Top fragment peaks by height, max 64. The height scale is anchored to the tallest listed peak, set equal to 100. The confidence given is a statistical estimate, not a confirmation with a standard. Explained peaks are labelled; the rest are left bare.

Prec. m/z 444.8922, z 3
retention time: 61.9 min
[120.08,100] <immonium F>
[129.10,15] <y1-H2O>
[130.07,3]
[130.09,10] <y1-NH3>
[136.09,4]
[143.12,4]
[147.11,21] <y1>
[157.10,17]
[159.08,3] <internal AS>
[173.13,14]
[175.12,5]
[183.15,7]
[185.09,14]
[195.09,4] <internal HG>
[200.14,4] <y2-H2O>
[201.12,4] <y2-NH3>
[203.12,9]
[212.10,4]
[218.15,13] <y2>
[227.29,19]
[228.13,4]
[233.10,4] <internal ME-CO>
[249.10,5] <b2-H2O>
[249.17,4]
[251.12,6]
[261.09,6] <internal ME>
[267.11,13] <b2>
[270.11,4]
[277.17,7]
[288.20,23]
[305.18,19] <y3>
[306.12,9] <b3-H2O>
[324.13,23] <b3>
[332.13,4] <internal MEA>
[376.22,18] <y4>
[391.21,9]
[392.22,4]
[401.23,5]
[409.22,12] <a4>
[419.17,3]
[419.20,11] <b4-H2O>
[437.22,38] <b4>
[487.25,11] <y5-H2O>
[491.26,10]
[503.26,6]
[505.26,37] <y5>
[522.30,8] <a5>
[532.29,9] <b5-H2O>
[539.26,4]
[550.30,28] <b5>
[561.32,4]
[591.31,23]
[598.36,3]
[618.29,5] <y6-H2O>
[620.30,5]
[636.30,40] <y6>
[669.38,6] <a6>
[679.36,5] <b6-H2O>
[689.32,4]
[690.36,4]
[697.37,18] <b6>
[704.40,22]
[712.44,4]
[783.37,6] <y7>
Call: EHGLIFMEASAK, 99%
Molecular formula: C59H93N15O18S
Precursor mass error: +0.3 ppm
Explained intensity: 66%
Neutral mass: 1331.655 Da
Order taken from the database: E1-H2

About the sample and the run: Derived from Arabidopsis thaliana. Sample details: strain: Col-0; material: seedlings, 7-day-old; extract: streptavidin pull-down of biotinylated proteins, on-bead trypsin digest. The proteins were cleaved with trypsin. Mass spectrometer Orbitrap Exploris 480, fragmentation HCD.